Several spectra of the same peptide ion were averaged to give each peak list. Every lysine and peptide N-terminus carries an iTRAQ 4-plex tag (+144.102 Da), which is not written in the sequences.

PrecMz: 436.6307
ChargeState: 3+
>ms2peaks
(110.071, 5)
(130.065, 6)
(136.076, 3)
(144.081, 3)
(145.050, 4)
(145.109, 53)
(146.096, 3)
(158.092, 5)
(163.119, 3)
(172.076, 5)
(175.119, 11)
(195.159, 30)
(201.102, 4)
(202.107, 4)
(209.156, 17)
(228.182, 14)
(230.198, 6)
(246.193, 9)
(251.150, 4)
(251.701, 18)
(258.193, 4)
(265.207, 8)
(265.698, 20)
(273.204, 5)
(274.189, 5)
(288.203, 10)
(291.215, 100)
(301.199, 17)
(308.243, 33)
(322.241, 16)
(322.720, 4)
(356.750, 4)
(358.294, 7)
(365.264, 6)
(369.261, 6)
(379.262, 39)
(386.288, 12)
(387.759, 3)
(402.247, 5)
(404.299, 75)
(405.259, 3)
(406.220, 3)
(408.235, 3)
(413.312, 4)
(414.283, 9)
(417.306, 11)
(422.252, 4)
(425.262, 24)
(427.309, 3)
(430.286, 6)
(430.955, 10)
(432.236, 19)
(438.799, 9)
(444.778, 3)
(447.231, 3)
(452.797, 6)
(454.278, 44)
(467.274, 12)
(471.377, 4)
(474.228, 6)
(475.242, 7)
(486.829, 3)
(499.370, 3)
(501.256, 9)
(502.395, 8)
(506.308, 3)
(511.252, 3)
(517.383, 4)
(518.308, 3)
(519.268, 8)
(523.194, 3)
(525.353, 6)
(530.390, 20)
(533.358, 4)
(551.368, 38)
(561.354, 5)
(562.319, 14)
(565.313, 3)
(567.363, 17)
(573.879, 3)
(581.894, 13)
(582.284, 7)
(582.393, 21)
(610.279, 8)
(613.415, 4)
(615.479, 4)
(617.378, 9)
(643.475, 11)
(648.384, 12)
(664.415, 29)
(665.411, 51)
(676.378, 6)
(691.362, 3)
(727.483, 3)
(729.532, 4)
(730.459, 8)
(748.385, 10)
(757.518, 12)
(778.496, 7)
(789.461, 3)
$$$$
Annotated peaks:
291.22: y1 +K
404.30: y2 +L
551.37: y3 +F
665.41: y4 +N
778.50: y5 +I
417.31: b1 +K
209.16: b1++
530.39: b2 +L
265.70: b2++
643.48: b3 +I
322.24: b3++
757.52: b4 +N
379.26: b4++
452.80: b5++ +F
273.20: y1-H2O
274.19: y1-NH3
386.29: y2-H2O
533.36: y3-H2O
648.38: y4-NH3
502.40: a2
615.48: a3
729.53: a4
430.96: precursor-NH3+++
145.11: tag ion
Candidate sequences:
1) KLINFLK (99%)
Calculated mass: 1306.8702 Da | Order not shown by the fragments: none

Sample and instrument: In terms of species, the sample is from Plasmodium falciparum. The experiment used HCD for fragmentation.